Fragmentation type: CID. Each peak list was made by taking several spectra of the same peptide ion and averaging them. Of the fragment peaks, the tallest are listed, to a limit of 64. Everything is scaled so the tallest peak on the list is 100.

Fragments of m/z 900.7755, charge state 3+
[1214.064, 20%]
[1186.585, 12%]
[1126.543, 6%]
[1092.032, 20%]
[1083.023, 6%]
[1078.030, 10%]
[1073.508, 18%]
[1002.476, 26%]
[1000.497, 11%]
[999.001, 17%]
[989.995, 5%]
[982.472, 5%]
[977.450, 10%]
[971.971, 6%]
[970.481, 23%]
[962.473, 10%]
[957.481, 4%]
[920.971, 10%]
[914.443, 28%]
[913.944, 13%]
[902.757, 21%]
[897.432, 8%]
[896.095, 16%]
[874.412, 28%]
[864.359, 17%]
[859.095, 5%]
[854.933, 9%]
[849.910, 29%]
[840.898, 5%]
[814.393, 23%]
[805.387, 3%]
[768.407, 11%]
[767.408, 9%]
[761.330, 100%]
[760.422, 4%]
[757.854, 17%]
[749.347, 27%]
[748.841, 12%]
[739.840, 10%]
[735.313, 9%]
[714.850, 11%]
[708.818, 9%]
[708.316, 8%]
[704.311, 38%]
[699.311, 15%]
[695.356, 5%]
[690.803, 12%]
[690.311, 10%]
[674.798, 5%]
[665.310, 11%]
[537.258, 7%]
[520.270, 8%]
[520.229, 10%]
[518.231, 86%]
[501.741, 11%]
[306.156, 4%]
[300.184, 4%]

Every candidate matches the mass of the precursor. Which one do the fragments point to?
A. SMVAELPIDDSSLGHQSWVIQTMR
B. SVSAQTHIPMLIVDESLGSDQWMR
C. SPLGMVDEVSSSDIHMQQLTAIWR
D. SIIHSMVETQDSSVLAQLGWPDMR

Option D, SIIHSMVETQDSSVLAQLGWPDMR. b and y ion matches: 5 for A, 4 for B, 0 for C and 21 for D.

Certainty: secure
Assigned peaks: 761.33 y6+ | 518.23 y4+ | 704.31 y5+ | 849.91 b16++ | 914.44 b17++ 13C | 874.41 y7+ | 749.35 b14-NH3++ | 1002.48 y8+ | 970.48 b18++ | 814.39 b15++ | 1092.03 b20++ | 1073.51 y9+ | 999.00 b19++ | 757.85 b14++ | 699.31 b13-H2O++ | 913.94 b17++ | 1186.59 y10+ | 748.84 b14-H2O++ | 768.41 b7+ | 501.74 y8++ | 708.82 b13++ 13C | 897.43 b8+ | 708.32 b13++ | 537.26 y9++ | 1083.02 b20-H2O++ | 1126.54 b10+ | 840.90 b16-H2O++ | 990.00 b19-H2O++ | 300.18 SVL internal | 306.16 y2+ | 805.39 b15-H2O++